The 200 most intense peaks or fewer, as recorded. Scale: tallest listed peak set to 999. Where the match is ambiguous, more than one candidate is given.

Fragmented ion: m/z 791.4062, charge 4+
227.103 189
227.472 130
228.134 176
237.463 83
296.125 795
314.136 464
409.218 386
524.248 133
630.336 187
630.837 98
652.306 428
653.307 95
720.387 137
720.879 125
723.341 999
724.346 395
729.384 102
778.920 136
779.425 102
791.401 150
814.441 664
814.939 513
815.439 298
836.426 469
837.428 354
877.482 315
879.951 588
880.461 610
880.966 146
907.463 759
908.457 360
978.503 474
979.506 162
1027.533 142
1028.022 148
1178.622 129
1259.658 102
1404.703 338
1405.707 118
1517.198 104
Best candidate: RVWGLQHPGLDPTVAMPESLAALAQDYAR, 99%
Chemical formula: C141H220N40O41S
Theoretical neutral mass: 3161.6080 Da
Error: -3.9 ppm
Backbone bonds with an ion: 14 of 28
From protein: Amino acid adenylation domain (Pden_2564, A1B557)
Residues: 1087-1115
Taxon: Paracoccus denitrificans
Observed mass: 3161.596 Da
Residues the ladder does not order: R1-H7, P8-D11, P12-T13, P17-E18, S19-L20, Y27-R29
Peak annotations: PE internal 227.10, DPT-H2O internal 296.13, DPT internal 314.14, y3 409.22, y4 524.25, b11²⁺ 630.34, b11²⁺+i 630.84, y5 652.31, y5+i 653.31, b13-H2O²⁺ 720.39, b13-NH3²⁺ 720.88, y6 723.34, y6+i 724.35, b13²⁺ 729.38, b14²⁺ 778.92, b14²⁺+i 779.43, b15²⁺ 814.44, b15²⁺+i 814.94, b15²⁺+2i 815.44, y7 836.43, y7+i 837.43, b7 877.48, b16²⁺ 879.95, y8 907.46, y9 978.50, y9+i 979.51, b19-H2O²⁺ 1027.53, b19-NH3²⁺ 1028.02, y11 1178.62, b11 1259.66, y13 1404.70, y13+i 1405.71

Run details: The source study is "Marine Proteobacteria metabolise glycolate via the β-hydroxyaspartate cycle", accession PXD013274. Sample source (organism): Paracoccus denitrificans PD1222. Conditions of this sample: strain: PD1222; material: cells; time: mid-exponential phase; extract: SDS lysate, tryptic peptides (SP3). The sample was digested using trypsin. Acquisition instrument: Q Exactive.